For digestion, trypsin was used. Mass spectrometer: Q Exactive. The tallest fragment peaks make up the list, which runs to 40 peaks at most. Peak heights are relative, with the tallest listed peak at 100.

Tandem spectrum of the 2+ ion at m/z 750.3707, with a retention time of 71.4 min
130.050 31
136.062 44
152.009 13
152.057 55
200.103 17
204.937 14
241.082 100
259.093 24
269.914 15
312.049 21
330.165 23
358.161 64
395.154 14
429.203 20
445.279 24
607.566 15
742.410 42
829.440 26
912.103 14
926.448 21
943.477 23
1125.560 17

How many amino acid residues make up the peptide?
The peptide has 14 residues.

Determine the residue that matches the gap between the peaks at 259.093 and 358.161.
Gap 99.068: valine (V), residue mass 99.068.

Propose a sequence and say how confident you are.
1. [Acetyl]-SEVAQNSPAEVQAK	confident, 99%

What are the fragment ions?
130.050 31 b1
136.062 44 ?
152.009 13 ?
152.057 55 ?
200.103 17 internal-AQ
204.937 14 ?
241.082 100 b2-18
259.093 24 b2
269.914 15 ?
312.049 21 ?
330.165 23 a3
358.161 64 b3
395.154 14 ?
429.203 20 b4
445.279 24 y4
607.566 15 ?
742.410 42 y7
829.440 26 y8
912.103 14 ?
926.448 21 y9-17
943.477 23 y9
1125.560 17 y11-17

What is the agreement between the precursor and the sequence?
The theoretical m/z is 750.3705, which gives an error of +0.3 ppm.